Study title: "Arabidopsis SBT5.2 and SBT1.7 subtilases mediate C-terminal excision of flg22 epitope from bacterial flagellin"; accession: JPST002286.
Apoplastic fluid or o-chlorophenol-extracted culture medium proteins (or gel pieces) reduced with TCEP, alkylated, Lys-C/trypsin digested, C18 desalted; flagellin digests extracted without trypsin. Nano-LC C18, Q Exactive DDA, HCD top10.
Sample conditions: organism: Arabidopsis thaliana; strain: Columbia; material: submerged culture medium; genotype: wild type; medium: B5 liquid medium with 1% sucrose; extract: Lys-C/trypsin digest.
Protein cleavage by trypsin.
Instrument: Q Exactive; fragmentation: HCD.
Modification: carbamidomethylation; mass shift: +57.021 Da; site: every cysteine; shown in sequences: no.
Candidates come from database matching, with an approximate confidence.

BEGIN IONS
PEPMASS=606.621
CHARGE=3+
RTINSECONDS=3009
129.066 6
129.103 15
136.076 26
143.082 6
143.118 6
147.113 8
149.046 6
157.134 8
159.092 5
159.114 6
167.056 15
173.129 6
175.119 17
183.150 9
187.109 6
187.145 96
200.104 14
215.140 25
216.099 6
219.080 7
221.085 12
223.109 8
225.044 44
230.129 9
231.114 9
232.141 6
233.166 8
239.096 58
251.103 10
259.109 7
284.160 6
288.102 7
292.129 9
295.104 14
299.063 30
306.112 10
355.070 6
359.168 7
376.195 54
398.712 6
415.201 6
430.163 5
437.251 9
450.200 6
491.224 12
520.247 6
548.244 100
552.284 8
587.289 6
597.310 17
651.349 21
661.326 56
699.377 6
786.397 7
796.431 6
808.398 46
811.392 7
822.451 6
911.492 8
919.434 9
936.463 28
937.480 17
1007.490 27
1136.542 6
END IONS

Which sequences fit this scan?
TISMSYQAQFLGDSNR
Certainty: very strong, 99%
Other possibilities: n/a

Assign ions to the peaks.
{"Y immonium": 136.076, "y_1": 175.119, "a_2": 187.145, "internal QA": 200.104, "b_2": 215.140, "internal SM": 219.080, "internal SY-CO": 223.109, "internal SY": 251.103, "b_3-H2O": 284.160, "internal SMS-H2O": 288.102, "internal YQ": 292.129, "internal SMS": 306.112, "y_3-NH3": 359.168, "y_3": 376.195, "b_4-H2O": 415.201, "internal SYQA": 450.200, "y_4": 491.224, "b_5": 520.247, "y_5": 548.244, "y_6": 661.326, "y_7": 808.398, "y_8-NH3": 919.434, "y_8": 936.463, "y_9": 1007.490}

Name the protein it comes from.
Monolignol oxidoreductase AtBBE-like 15 (MEE23, O64743, Arabidopsis thaliana), residues 308 to 323; the same sequence is also encoded elsewhere (other genes: 1).

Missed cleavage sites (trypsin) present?
None were missed.

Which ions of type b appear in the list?
b2 and b5.

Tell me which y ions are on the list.
y1, y3, y4, y5, y6, y7, y8 and y9.